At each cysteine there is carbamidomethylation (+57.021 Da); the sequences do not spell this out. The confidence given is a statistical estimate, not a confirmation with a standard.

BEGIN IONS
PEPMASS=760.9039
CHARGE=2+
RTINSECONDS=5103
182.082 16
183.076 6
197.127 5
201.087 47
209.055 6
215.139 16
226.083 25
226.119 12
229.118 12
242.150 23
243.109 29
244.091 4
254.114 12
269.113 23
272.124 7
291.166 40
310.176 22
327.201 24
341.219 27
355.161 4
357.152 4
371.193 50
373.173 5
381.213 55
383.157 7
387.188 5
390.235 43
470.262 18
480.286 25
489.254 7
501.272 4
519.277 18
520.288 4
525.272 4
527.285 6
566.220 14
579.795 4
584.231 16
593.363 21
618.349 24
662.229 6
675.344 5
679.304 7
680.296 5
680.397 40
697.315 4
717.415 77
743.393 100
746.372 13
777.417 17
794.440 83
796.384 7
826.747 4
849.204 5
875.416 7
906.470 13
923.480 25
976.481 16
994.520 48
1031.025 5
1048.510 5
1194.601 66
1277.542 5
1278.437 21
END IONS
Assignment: [Acetyl]-RKEAAENSLVAYK [high]
Monoisotopic mass: 1519.7995 Da; Bonds covered: 9 of 12; Protein: 14-3-3 protein epsilon (YWHAE, P62258); Protein positions: 141-153; Species: Homo sapiens; Residues the ladder does not order: R1-K2, E3-A4, Y12-K13
What each peak is: 254.114 int. EAA-H2O | 272.124 int. EAA | 310.176 y2 | 381.213 y3 | 480.286 y4 | 489.254 y9-NH3 2+ | 593.363 y5 | 680.397 y6 | 777.417 y7-NH3 | 794.440 y7 | 923.480 y8 | 994.520 y9 | 1194.601 y11

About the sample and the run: The sample comes from Homo sapiens. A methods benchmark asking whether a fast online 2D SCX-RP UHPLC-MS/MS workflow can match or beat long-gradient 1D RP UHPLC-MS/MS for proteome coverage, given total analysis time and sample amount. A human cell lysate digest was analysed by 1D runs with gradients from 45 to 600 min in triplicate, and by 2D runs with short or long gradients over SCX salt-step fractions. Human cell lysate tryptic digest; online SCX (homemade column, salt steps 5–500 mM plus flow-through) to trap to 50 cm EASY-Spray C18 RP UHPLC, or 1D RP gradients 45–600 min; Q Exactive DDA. Conditions of this sample: material: cell lysate tryptic digest; method: 1D RP UHPLC-MS/MS, 600 min gradient. MS2 fragmentation method: HCD.